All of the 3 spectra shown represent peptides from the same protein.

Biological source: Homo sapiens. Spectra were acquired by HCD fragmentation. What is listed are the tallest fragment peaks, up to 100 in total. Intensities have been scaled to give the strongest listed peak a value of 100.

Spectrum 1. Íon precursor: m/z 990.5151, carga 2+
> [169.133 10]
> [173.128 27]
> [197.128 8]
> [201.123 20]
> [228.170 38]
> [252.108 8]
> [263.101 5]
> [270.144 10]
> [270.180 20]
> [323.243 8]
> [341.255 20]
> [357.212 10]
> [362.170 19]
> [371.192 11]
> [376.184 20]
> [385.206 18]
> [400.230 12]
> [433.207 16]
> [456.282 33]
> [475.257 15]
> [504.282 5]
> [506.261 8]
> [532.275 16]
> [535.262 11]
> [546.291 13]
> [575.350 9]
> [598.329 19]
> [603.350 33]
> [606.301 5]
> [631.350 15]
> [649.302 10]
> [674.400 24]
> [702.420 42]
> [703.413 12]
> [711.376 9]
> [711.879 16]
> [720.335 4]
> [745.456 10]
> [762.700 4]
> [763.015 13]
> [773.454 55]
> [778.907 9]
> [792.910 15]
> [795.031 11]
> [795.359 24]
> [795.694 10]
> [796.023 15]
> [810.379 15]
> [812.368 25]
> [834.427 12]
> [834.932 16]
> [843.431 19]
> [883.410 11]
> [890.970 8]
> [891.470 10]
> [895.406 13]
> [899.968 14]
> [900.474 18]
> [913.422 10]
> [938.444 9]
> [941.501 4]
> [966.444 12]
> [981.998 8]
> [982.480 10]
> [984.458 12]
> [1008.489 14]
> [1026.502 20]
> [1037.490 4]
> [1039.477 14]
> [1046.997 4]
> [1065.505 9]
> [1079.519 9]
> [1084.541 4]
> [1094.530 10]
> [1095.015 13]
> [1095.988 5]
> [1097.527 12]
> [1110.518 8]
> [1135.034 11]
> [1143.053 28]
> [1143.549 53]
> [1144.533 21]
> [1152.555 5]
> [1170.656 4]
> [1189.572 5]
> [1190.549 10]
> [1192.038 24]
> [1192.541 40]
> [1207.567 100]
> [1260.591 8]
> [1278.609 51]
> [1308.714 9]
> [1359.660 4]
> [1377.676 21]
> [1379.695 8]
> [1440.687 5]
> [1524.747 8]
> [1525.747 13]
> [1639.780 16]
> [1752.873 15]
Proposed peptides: {"VKLDFVAPATGAHNYTLY": "99%"}
Peak labels:
b2 228.170
int HN 252.108
int DF 263.101
int PAT 270.144
b3-H2O 323.243
b3 341.255
int KLD 357.212
int DFV 362.170
int LDF 376.184
int DFVA 433.207
b4 456.282
int LDFV 475.257
int KLDF 504.282
int PATGAH 535.262
a5 575.350
b5 603.350
b6 702.420
b14²⁺ 711.376
b14²⁺ iso1 711.879
a7 745.456
b7 773.454
b15²⁺ 792.910
y6 810.379
b16-H2O²⁺ 834.427
b16-NH3²⁺ 834.932
b16²⁺ 843.431
b17-H2O²⁺ 890.970
b17-NH3²⁺ 891.470
b17²⁺ 899.968
b17²⁺ iso1 900.474
y8 938.444
prec-NH3²⁺ 981.998
y9 1039.477
y10 1110.518
b12 1170.656
y11-H2O 1189.572
y11-NH3 1190.549
y11 1207.567
y12-H2O 1260.591
y12 1278.609
y13-H2O 1359.660
y13 1377.676
y14 1524.747
y14 iso1 1525.747
y15 1639.780
y16 1752.873

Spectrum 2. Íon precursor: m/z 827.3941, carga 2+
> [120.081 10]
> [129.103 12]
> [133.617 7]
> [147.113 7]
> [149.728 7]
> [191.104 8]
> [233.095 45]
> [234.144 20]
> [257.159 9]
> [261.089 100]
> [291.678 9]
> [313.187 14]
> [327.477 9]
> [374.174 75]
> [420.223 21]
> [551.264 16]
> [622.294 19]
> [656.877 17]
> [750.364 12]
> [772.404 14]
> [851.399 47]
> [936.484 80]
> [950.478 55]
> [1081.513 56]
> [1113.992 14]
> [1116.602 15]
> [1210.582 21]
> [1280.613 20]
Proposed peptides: {"MELAQMVTQAMWSK": "99%"}
Peak labels:
y1-H2O 129.103
y1 147.113
a2 233.095
y2 234.144
b2 261.089
int LAQ 313.187
b3 374.174
y3 420.223
y4 551.264
y5 622.294
y6 750.364
y7 851.399
y8 950.478
y9 1081.513
y11 1280.613

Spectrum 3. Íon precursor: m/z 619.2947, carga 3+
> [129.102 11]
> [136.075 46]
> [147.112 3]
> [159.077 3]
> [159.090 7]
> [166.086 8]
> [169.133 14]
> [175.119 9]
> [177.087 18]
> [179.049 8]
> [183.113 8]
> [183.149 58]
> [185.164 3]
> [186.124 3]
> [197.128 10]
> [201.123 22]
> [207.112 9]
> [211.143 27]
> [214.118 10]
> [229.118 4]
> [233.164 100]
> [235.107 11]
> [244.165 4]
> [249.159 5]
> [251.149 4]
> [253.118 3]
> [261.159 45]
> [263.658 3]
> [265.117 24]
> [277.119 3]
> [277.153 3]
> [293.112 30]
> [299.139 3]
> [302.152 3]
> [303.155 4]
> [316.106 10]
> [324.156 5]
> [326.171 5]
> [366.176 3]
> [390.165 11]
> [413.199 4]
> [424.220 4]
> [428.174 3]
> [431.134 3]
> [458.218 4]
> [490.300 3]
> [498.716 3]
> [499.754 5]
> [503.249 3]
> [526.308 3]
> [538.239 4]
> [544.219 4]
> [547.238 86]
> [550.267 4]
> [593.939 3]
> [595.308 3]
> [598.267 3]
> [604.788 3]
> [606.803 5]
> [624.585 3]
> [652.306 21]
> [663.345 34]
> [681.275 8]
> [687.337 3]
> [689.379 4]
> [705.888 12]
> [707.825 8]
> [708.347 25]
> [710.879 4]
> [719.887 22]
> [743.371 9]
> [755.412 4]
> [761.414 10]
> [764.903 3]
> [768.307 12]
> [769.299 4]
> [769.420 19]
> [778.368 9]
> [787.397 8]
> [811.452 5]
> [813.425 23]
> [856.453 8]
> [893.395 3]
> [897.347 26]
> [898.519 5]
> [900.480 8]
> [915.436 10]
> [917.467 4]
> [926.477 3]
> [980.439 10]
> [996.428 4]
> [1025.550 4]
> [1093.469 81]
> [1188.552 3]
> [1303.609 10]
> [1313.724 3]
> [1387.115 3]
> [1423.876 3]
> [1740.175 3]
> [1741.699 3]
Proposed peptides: {"FLYEPLPVESHLDHC[Carbamidomethyl]": "99%"}
Peak labels:
imm Y 136.075
int PV-CO 169.133
y1 179.049
int PL-CO 183.149
int PV 197.128
int VE-CO 201.123
int PL 211.143
int VE 229.118
a2 233.164
int LY-CO 249.159
int HL 251.149
b2 261.159
int YE-CO 265.117
int LY 277.153
int YE 293.112
y2 316.106
int PVE 326.171
int HLD 366.176
int YEP 390.165
int PVES 413.199
b3 424.220
y3 431.134
y8²⁺ 498.716
int LYEP 503.249
y9-H2O²⁺ 538.239
y4 544.219
y9²⁺ 547.238
y11²⁺ 652.306
int PVESHL 663.345
y5 681.275
y12-H2O²⁺ 707.825
y6 768.307
y7 897.347
y8 996.428
y9 1093.469
y10-H2O 1188.552
y11 1303.609

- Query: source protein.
  U5 small nuclear ribonucleoprotein 200 kDa helicase (SNRNP200, O75643).